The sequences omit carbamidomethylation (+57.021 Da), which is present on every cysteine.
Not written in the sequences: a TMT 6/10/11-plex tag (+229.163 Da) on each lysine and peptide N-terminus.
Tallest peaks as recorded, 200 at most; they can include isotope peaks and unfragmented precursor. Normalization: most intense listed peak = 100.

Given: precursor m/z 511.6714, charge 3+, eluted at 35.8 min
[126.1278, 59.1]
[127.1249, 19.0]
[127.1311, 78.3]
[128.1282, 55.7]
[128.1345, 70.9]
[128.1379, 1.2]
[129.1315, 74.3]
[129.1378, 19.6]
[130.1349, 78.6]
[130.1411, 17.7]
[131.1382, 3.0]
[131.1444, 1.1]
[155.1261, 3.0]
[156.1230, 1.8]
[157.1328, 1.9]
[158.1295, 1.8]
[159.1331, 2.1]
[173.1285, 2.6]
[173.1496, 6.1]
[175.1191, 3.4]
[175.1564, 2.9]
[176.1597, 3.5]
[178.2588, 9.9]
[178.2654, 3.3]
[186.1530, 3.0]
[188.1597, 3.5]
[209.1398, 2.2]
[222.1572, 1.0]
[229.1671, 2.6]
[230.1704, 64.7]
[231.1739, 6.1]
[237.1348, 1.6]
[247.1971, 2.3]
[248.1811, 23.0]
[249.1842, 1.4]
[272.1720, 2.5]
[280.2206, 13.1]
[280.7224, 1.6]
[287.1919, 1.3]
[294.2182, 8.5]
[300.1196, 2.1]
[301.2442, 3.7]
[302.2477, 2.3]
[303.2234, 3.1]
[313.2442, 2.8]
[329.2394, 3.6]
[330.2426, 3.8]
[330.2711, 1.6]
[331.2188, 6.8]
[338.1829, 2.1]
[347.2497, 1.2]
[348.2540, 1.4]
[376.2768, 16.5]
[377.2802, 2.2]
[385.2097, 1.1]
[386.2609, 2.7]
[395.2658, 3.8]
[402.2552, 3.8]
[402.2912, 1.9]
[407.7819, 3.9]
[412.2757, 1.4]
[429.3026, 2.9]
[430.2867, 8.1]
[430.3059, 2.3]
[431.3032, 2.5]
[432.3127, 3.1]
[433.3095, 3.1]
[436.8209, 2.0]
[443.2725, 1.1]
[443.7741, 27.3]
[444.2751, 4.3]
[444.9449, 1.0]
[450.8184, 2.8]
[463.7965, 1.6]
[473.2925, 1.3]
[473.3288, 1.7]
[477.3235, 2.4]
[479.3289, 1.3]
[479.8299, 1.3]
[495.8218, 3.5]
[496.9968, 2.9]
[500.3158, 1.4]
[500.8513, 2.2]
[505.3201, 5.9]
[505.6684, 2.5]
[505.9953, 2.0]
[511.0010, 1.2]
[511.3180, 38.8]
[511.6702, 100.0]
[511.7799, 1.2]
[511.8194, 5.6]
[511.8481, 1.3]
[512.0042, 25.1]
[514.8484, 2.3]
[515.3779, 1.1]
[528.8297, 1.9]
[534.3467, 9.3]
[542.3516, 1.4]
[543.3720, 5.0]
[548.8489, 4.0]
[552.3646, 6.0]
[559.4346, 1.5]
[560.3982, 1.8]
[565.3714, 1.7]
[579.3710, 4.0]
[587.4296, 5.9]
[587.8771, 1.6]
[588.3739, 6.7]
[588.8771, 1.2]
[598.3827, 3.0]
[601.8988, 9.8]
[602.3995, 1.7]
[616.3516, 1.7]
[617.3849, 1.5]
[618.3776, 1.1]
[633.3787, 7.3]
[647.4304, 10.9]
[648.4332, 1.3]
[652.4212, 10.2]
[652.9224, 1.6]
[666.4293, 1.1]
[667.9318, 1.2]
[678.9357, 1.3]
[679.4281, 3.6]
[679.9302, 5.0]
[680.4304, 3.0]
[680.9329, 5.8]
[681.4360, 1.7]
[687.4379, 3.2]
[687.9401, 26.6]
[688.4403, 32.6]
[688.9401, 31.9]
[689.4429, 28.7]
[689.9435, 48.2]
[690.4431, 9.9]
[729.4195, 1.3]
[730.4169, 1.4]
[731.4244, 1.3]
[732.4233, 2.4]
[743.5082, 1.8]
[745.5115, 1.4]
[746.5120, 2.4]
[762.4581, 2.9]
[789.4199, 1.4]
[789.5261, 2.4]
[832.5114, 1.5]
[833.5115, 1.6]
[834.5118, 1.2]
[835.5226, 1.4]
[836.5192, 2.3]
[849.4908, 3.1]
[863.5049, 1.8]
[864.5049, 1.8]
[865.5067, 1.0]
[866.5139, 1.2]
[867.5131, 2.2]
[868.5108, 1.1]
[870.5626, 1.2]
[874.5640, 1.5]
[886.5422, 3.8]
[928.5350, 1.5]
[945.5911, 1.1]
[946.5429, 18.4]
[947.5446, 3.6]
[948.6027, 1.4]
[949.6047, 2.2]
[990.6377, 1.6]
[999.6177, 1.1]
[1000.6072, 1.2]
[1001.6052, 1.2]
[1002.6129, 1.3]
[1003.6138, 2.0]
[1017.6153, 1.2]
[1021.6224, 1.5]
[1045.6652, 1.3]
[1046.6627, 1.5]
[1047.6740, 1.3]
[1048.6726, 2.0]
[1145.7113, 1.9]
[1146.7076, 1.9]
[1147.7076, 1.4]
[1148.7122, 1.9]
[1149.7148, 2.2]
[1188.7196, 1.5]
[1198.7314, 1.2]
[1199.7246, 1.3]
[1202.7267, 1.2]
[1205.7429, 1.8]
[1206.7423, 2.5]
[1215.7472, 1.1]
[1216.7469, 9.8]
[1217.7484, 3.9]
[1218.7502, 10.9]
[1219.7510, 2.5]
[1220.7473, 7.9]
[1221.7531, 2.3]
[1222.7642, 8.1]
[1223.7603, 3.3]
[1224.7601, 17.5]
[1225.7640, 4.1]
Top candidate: TVLKQEK
Estimated probability: 90%
Modifications: only the fixed ones; Theoretical neutral mass: 1531.9906 Da; Bond coverage: 6 of 6; Source protein: Superkiller complex protein 3 (Ttc37, G3H761); Position in protein: 31-37
Fragment matches:
126.1278,reporter ion
127.1249,reporter ion
127.1311,reporter ion
128.1282,reporter ion
128.1345,reporter ion
128.1379,reporter ion
129.1315,reporter ion
129.1378,reporter ion
130.1349,reporter ion
130.1411,reporter ion
131.1382,reporter ion
131.1444,reporter ion
230.1704,intact tag
231.1739,intact tag isotope
303.2234,a1
331.2188,b1
376.2768,y1
377.2802,y1 isotope
402.2912,a2
412.2757,b2-H2O
430.2867,b2
450.8184,b4(2+)
495.8218,y4(2+)
505.3201,y2
505.6684,p-H2O(3+)
505.9953,p-NH3(3+)
511.6702,p(3+)
514.8484,b5(2+)
515.3779,a3
543.3720,b3
552.3646,y5(2+)
579.3710,b6(2+)
601.8988,y6(2+)
602.3995,y6(2+) isotope
616.3516,y3-NH3
633.3787,y3
990.6377,y4

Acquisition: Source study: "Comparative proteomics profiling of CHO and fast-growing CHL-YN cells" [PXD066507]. In terms of species, the sample is from Cricetulus griseus. Protease used: trypsin. Instrument: Orbitrap Fusion Lumos; fragmentation: HCD.